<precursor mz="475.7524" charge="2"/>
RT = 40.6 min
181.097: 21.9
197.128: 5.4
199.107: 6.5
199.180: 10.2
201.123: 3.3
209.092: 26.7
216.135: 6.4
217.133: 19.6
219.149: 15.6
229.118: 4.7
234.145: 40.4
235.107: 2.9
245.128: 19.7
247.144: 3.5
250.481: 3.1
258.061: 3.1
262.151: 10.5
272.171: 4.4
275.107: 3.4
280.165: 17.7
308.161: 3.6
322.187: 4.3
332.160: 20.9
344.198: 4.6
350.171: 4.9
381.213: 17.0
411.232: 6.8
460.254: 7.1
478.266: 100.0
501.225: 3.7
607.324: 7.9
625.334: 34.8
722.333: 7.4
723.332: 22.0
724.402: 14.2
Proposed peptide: EPVFPFSK (99%)
PTMs: none; Molecular formula: C47H67N9O12; Calculated monoisotopic mass: 949.4909 Da; Mass error: -0.7 ppm; Explained intensity: 74%; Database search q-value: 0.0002; Protein match: Carbamoyl-phosphate synthase, large subunit (carB2, Q8KC34); Protein's organism: Chlorobaculum tepidum; Precursor neutral mass: 949.490 Da
Identified fragments: 197.128: int(PV), 199.107: a2, 209.092: b2-H2O, 216.135: y2-H2O, 217.133: int(FP-CO), 219.149: int(VF-CO), 234.145: y2, 235.107: int(FS), 245.128: int(FP), 247.144: int(VF), 308.161: b3-H2O, 332.160: int(PFS), 344.198: int(PVF), 381.213: y3, 411.232: y7++, 460.254: y4-H2O, 478.266: y4, 607.324: y5-H2O, 625.334: y5, 724.402: y6

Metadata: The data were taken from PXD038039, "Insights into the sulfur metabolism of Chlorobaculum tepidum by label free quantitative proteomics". This one is from Chlorobaculum tepidum TLS. Experimental condition: material: extracellular sulfur globules; time: 20 hours post incubation. The peptides come from proteins digested with trypsin. The fragmentation method was HCD.